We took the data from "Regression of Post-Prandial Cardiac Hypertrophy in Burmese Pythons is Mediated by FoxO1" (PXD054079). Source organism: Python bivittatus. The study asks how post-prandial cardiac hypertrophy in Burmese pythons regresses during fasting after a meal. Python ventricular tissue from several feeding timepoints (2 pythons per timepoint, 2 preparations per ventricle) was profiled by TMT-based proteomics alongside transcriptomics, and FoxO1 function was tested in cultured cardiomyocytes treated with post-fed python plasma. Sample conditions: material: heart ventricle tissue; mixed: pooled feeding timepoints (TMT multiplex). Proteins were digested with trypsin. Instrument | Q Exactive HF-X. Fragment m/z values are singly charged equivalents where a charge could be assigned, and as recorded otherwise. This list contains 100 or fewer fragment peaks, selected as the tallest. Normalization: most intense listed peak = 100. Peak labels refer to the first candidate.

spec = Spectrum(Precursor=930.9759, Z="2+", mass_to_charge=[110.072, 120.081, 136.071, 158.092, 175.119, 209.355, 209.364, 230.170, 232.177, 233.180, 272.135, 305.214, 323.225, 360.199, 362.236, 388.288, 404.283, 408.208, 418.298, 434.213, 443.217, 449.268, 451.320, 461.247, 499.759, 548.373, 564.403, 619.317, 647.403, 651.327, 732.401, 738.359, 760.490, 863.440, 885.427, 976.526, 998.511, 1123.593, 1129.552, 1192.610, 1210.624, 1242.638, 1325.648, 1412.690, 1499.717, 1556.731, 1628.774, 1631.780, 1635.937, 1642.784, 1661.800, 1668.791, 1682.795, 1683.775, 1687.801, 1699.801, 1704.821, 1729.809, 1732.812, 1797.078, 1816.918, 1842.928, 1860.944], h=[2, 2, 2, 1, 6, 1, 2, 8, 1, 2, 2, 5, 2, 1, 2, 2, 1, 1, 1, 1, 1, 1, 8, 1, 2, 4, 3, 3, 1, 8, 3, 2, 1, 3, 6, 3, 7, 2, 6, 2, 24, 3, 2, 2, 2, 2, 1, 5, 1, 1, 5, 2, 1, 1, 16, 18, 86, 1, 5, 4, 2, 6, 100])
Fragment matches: 175.119 = y1; 360.199 = y3; 461.247 = y4; 619.317 = y6; 732.401 = y7; 863.440 = y8; 976.526 = y9; 1123.593 = y10; 1210.624 = y11; 1325.648 = y12; 1412.690 = y13; 1499.717 = y14; 362.236 = b1; 449.268 = b2; 651.327 = b4; 738.359 = b5; 885.427 = b6; 998.511 = b7; 1129.552 = b8; 1242.638 = b9; 158.092 = y1-17; 272.135 = y2-17; 1192.610 = y11-18; 1860.944 = prec; 120.081 = immonium F; 305.214 = whole tag
Sequence: [+304.2071]-GSSDSFLMLGTTANR [0.99]
Modifications: a TMTpro tag on the N-terminus
Formula: C72[13C]7H130N20[15N]2O27S
Monoisotopic mass: 1859.9372 Da
Share of listed intensity explained: 49%
Neutral mass: 1859.937 Da
Residues the ladder does not order: G10-T11, A13-N14